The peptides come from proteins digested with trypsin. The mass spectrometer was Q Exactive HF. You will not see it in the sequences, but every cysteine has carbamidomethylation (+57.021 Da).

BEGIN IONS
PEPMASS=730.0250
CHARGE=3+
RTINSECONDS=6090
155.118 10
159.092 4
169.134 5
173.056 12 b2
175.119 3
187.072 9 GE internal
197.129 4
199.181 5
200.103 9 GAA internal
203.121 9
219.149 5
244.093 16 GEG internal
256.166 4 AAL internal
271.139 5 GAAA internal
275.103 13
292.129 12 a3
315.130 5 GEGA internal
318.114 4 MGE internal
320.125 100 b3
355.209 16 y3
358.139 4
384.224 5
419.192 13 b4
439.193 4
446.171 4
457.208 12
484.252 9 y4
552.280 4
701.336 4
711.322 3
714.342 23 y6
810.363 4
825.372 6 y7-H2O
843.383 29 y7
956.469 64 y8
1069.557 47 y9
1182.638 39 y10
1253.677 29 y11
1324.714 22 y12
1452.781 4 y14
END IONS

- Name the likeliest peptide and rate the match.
  DGFVMGEGAAALILETEEHAK [99%]

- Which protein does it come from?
  3-oxoacyl-[acyl-carrier-protein] synthase 2 (PWF71_07505, A0AAJ6AT20, Microbacterium maritypicum), residues 226 to 246 (other genes whose proteins hold it: 2).

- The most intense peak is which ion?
  For m/z 320.125, the assignment is b3: the first 3 residues (DGF), charge 1+.

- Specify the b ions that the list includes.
  b2, b3 and b4.